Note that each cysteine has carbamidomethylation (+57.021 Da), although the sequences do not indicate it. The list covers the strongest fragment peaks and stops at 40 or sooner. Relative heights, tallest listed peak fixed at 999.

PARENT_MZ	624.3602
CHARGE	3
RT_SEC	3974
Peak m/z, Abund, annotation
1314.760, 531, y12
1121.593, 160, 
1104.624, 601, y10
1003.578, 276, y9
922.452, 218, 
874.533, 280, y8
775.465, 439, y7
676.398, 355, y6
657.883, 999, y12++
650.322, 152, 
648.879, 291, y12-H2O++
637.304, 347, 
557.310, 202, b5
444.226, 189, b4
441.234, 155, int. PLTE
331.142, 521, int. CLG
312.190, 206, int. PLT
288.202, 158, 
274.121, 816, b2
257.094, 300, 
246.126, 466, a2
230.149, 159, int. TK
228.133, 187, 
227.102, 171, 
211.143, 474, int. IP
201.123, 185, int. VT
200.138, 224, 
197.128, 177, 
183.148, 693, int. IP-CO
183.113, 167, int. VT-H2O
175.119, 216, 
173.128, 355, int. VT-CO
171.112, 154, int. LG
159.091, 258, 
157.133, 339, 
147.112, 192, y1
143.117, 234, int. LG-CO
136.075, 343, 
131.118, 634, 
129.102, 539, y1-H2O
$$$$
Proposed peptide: LCLGIPLTEVVNSVTKK
Chance of being right: 99%
Formula: C83H147N21O25S | Monoisotopic mass: 1870.0598 Da | Precursor error: -0.5 ppm | Share of listed intensity explained: 71% | Backbone bonds with an ion: 9 of 16 | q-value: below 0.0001 | Protein's organism: Phaeodactylum tricornutum | Measured neutral mass: 1870.059 Da

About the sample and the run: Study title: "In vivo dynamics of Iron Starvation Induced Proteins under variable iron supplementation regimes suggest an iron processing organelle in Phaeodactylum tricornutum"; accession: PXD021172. Taxon: Phaeodactylum tricornutum. Sample conditions: material: cells. Digested with trypsin. Run on Q Exactive Plus.